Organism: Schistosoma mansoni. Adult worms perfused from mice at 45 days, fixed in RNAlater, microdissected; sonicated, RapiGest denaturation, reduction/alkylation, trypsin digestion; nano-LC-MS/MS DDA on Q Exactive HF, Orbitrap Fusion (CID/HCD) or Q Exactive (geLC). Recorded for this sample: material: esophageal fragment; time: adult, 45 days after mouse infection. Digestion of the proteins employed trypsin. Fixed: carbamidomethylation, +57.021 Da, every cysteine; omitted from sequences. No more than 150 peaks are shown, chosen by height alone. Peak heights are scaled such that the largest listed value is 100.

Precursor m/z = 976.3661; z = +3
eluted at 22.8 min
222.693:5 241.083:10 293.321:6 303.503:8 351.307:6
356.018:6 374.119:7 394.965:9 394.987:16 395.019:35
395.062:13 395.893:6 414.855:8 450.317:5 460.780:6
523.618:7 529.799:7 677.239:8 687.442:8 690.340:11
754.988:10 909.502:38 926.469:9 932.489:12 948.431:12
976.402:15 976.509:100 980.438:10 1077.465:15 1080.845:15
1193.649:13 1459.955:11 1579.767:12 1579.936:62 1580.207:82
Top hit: KDDEEEDEEENDDEEEEEEEERK (prob. 0.60); else none of these (prob. 0.40)
Observed mass: 2926.076 Da
Fragment annotation:
690.34  y5
948.43  y7
1077.47  y8